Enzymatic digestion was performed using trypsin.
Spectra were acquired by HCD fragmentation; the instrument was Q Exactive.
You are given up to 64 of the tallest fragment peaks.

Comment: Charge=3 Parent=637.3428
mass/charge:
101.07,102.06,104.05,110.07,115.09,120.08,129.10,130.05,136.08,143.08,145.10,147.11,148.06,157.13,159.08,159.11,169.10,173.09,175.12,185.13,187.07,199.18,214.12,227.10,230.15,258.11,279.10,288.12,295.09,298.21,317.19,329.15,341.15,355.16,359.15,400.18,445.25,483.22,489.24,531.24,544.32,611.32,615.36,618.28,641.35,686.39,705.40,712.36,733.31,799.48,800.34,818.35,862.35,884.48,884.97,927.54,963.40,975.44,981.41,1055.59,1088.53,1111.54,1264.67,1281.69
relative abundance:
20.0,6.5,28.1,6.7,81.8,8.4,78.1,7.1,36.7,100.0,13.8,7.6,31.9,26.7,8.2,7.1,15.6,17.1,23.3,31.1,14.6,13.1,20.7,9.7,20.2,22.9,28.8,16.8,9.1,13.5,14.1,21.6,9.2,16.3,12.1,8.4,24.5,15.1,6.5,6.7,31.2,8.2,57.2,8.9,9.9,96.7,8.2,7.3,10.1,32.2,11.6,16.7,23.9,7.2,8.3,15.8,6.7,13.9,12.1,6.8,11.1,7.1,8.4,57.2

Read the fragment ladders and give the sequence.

Charge 3+ and m/z 637.3428 put the neutral mass of the precursor at 1909.007 Da.

y ladder (C-terminus first), start = water + proton (19.018):
y1 175.12: +156.10 = R
y3 317.19: +142.07 = a mass that would fit A + A
y4 445.25: +128.06 = Q
y5 544.32: +99.07 = V
y6 615.36: +71.04 = A
y7 686.39: +71.03 = A
y8 799.48: +113.09 = L/I
y9 927.54: +128.06 = Q
y10 1055.59: +128.05 = Q
y12 1281.69: +226.10 = tentatively E + P, order unknown
Between the last y ion and the whole peptide (MH+): 628.32 = a stretch that the mass alone does not identify

b series, read from the N-terminus, starting from a proton (1.007):
b2 143.08: +142.07 = a mass that would fit A + A
b3 214.12: +71.04 = A
b4 329.15: +115.03 = D
b5 400.18: +71.03 = A
b? 1111.54: +711.36 = a stretch that the mass alone does not identify

From b 400.18, y 1281.69 and the neutral mass: 229.15 = tentatively K + T, order unknown

Sequence with mass gaps: <gap 142.07>ADA<gap 229.15><gap 226.10>QQLAAVQ<gap 142.07>R. Read L as L or I.

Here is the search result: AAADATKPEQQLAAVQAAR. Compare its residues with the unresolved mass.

Gap 142.07 -> AA (142.074)
Gap 229.15 -> TK (229.143)
Gap 226.10 -> PE (226.095)
Gap 142.07 -> AA (142.074)
Its calculated mass is 1909.002 Da, and the precursor gives 1909.007.

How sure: 99%
Peaks accounted for:
- b2, 143.08
- y7, 686.39
- a2, 115.09
- y6, 615.36
- y12, 1281.69
- y8, 799.48
- y5, 544.32
- int. LA, 185.13
- int. LA-CO, 157.13
- y4, 445.25
- y1, 175.12
- int. EQ, 258.11
- b4, 329.15
- b3, 214.12
- int. TK, 230.15
- Q immonium, 101.07
- int. AT, 173.09
- int. DAT, 288.12
- int. PEQ, 355.16
- y9, 927.54
- b6-H2O, 483.22
- int. AD, 187.07
- y3, 317.19
- int. AT-CO, 145.10
- int. ADAT, 359.15
- y12²⁺, 641.35
- int. PE, 227.10
- y12-NH3, 1264.67
- b5, 400.18
- int. AD-CO, 159.08
- b7-H2O, 611.32
- y13²⁺, 705.40
- b11, 1111.54
- y10, 1055.59
- E immonium, 102.06